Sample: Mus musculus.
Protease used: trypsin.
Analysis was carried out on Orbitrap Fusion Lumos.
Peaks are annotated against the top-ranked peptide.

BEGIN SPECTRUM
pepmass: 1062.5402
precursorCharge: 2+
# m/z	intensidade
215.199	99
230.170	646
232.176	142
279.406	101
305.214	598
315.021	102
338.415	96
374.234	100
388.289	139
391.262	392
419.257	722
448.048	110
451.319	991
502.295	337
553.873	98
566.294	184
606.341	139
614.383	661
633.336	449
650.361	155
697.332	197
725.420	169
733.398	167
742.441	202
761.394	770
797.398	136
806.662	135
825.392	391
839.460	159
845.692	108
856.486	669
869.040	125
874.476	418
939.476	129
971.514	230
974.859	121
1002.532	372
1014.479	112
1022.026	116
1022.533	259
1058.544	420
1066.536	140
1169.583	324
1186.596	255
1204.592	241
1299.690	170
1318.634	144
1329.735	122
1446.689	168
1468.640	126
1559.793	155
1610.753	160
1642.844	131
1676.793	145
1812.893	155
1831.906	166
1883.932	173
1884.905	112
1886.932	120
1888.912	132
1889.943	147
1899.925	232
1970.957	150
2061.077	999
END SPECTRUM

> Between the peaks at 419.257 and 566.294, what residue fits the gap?
The gap equals 147.037 and corresponds to methionine (M) with oxidation, which has a residue mass of 147.035.

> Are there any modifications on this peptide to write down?
Yes, record a TMTpro tag on the N-terminus, oxidation on M2 and a TMTpro tag on K12.

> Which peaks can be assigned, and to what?
451.319 y1 +K(tmtpro) | 614.383 y2 +Y | 742.441 y3 +Q | 856.486 y4 +N | 971.514 y5 +D | 1058.544 y6 +S | 1186.596 y7 +Q | 1299.690 y8 +I | 419.257 b1 +(tmtpro)-N | 566.294 b2 +M(ox) | 697.332 b3 +M | 825.392 b4 +Q | 1066.536 b6 +IQ | 725.420 y3-NH3 | 839.460 y4-NH3 | 1169.583 y7-NH3 | 502.295 b2-CH4SO | 633.336 b3-CH4SO | 761.394 b4-CH4SO | 874.476 b5-CH4SO | 1002.532 b6-CH4SO | 1204.592 b8-CH4SO | 1318.634 b9-CH4SO | 1446.689 b10-CH4SO | 391.262 a1 | 797.398 a4 | 305.214 intact tag

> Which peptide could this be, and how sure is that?
#1 (tmtpro)-NM(ox)MQIQSDNQYK(tmtpro) (98%)

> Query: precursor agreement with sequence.
With a calculated m/z of 1062.5391, the error comes to +1.0 ppm.

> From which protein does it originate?
Nebulin (Neb, A0A571BF58), residues 1909 to 1920.

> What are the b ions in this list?
b1, b2, b3, b4 and b6.